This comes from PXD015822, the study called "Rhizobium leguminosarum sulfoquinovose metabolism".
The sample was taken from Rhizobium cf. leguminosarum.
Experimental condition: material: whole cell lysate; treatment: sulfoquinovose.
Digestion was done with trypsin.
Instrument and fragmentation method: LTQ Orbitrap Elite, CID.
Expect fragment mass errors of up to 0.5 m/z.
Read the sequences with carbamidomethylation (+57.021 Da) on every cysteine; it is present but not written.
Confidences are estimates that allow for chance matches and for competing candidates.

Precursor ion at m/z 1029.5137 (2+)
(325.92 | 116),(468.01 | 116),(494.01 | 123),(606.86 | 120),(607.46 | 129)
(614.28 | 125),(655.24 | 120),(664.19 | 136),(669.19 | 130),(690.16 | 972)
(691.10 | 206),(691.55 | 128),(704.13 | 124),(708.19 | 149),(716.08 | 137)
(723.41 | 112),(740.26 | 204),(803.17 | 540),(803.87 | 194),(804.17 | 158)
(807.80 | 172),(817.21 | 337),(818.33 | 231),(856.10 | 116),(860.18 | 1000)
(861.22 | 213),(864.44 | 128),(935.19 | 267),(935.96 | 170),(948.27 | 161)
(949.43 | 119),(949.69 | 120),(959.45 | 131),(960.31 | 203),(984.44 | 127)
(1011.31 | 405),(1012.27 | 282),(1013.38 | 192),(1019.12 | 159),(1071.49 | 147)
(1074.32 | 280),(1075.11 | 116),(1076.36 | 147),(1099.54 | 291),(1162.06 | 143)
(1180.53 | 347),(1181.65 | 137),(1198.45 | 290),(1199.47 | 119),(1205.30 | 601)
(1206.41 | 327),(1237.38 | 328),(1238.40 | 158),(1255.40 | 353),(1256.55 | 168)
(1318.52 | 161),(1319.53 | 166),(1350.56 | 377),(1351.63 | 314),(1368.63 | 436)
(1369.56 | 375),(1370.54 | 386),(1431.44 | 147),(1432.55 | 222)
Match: STPIDLLIMDVGLPDMDGR
Assignment confidence: 99%
Formula: C88H148N22O30S2
Calculated monoisotopic mass: 2057.0173 Da
Backbone bonds with an ion: 8 of 18
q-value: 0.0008
Observed mass: 2057.013 Da
Residues whose order the peaks leave open: S1-L6, P14-R19
Interpreted peaks: 860.18 y8, 690.16 y6, 1205.30 y11, 803.17 y7, 1368.63 b13, 1350.56 b13-H2O, 1369.56 b13 13C, 1255.40 b12, 1180.53 b11-H2O, 1206.41 y11 13C, 1351.63 b13-H2O 13C, 1099.54 b10, 1198.45 b11, 1074.32 y10, 861.22 y8 13C, 691.10 y6 13C, 740.26 b7, 1256.55 b12 13C, 1319.53 y12 13C, 1318.52 y12, 1431.44 y13, 1181.65 b11-H2O 13C, 959.45 y9, 984.44 b9, 1199.47 b11 13C